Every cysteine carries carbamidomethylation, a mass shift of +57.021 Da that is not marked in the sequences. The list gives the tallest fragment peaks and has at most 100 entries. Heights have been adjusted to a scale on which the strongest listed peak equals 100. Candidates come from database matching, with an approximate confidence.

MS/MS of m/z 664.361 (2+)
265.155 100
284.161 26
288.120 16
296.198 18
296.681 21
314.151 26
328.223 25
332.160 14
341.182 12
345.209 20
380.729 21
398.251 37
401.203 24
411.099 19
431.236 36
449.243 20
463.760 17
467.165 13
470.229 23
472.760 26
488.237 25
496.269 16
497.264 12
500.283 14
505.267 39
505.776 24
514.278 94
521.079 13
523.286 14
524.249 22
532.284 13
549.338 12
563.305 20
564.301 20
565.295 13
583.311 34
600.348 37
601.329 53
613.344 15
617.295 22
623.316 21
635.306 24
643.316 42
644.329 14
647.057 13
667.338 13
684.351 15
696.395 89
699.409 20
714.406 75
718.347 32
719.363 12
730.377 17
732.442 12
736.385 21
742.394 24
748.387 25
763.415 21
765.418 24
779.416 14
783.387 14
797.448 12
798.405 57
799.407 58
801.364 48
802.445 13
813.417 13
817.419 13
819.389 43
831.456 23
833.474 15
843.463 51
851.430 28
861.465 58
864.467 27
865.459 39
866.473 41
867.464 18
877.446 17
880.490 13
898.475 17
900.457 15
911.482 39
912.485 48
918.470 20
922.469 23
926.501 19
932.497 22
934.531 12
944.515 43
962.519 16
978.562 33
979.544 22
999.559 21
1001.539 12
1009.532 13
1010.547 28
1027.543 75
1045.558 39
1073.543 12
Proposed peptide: LLTGESLFTTVF (prob. 99%)
Elemental formula: C63H98N12O19
Monoisotopic mass: 1326.7071 Da
Cleavages seen: 7 of 11
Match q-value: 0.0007
Peptide ends: one end was not made by the enzyme
Order not shown by the fragments: L1-T3, G4-E5, V11-F12
Explained peaks:
  265.155 y2
  328.223 b3
  514.278 b5
  601.329 b6
  714.406 b7
  861.465 b8
  962.519 b9
  449.243 y4-H2O
  496.269 b5-H2O
  583.311 b6-H2O
  696.395 b7-H2O
  843.463 b8-H2O
  944.515 b9-H2O
  1045.558 b10-H2O
  833.474 a8
  934.531 a9
  288.120 internal TGE
  401.203 internal LTGE

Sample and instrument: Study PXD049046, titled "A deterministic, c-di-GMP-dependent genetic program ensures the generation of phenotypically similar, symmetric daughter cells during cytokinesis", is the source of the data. This sample is of Myxococcus xanthus origin. Recorded for this sample: material: cells; treatment: biotin 100 µM and cephalexin 35 µg/ml; time: 4 h; medium: 1% CTT liquid medium; extract: streptavidin enrichment of biotinylated proteins, on-bead tryptic digest. The protein sample was treated with trypsin for digestion. Instrument: Orbitrap Exploris 480, HCD.